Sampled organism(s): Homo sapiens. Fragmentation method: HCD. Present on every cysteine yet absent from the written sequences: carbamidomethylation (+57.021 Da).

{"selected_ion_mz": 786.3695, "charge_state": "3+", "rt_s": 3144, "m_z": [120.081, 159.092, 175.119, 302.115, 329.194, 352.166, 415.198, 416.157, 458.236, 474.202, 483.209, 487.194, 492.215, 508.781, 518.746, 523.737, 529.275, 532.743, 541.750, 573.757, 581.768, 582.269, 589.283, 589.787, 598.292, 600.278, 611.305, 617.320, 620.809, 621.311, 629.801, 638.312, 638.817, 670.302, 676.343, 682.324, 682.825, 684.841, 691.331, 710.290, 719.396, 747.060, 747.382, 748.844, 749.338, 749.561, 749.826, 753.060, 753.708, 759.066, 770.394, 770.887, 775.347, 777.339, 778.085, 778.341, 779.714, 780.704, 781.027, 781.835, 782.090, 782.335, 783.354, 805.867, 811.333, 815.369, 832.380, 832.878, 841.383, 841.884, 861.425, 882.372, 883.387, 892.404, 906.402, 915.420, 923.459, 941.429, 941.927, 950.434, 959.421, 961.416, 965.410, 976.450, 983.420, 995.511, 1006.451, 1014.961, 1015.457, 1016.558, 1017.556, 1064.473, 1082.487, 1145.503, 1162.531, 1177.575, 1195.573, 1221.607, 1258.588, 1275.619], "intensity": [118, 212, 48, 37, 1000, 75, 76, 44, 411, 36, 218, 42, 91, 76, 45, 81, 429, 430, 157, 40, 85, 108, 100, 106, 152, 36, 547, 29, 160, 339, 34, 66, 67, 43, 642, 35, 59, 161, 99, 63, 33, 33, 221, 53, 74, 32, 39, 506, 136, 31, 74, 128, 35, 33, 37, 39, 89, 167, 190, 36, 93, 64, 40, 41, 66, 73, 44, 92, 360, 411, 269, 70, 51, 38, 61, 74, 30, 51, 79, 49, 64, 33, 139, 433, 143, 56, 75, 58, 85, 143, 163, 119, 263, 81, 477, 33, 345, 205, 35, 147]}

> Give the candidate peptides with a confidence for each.
GSQDHNATATVLWDNAFAEPGR
ID confidence: confident

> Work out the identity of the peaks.
120.081	imm. F
159.092	imm. W
175.119	y1
302.115	WD internal
329.194	y3
415.198	LWD internal
416.157	WDN internal
458.236	y4
483.209	b10-H2O^2+
487.194	WDNA internal
492.215	b10^2+
529.275	y5
532.743	b11-H2O^2+
541.750	b11^2+
581.768	y10^2+
582.269	y10^2+ M+1
589.283	b12-H2O^2+
589.787	b12-H2O^2+ M+1
598.292	b12^2+
629.801	y11-NH3^2+
638.312	y11^2+
638.817	y11^2+ M+1
676.343	y6
682.324	b13-H2O^2+
691.331	b13^2+
710.290	b7
747.382	y7
748.844	b14^2+
805.867	b15^2+
811.333	b8
832.380	b16-H2O^2+
832.878	b16-NH3^2+
841.383	b16^2+
841.884	b16^2+ M+1
861.425	y8
882.372	b9
906.402	b17-NH3^2+
941.429	b18-H2O^2+
941.927	b18-NH3^2+
950.434	b18^2+
959.421	y9-NH3
965.410	b10-H2O
976.450	y9
983.420	b10
1006.451	b19-NH3^2+
1014.961	b19^2+
1015.457	b19^2+ M+1
1064.473	b11-H2O
1082.487	b11
1145.503	y10-NH3
1162.531	y10
1177.575	b12-H2O
1195.573	b12
1258.588	y11-NH3
1275.619	y11

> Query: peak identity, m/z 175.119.
Ion: y1. m/z: 175.119. Corresponds to the last residue (R), charge 1+.

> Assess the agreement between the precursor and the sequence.
The deviation from the calculated m/z of 786.3684 is +1.5 ppm.

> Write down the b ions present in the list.
b7, b8, b9, b10, b11, b12, b13, b14, b15, b16, b18 and b19.